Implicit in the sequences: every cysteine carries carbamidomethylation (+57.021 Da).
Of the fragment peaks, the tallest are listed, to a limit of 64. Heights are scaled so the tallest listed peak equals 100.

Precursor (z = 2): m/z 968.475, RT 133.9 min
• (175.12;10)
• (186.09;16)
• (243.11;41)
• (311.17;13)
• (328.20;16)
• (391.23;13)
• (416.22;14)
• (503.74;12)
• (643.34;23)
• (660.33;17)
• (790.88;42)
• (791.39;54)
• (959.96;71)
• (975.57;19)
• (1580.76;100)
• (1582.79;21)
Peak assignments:
- 391.23: y3
- 975.57: y8
- 1580.76: y13
- 790.88: y13++
- 186.09: b2
- 243.11: b3
- 959.96: parent-NH3++
- 791.39: y13++ isotope
Top candidate: QGGLPDDYDSEVLRPFK (90%)
Mods: none
Monoisotopic mass: 1934.9374 Da
Intensity explained: 74%
Bond coverage: 5 of 16
Measured neutral mass: 1934.935 Da
Order not fixed by the main ion series: Q1-G2, P5-D9, S10-R14, P15-K17

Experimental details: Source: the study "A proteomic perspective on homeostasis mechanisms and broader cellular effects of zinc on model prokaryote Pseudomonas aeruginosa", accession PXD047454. The sample was prepared from Pseudomonas aeruginosa PAO1. Conditions of this sample: material: cells; medium: M9 minimal medium; time: 16 h (mid-log phase). The proteins were cleaved with trypsin. Instrument: Q Exactive.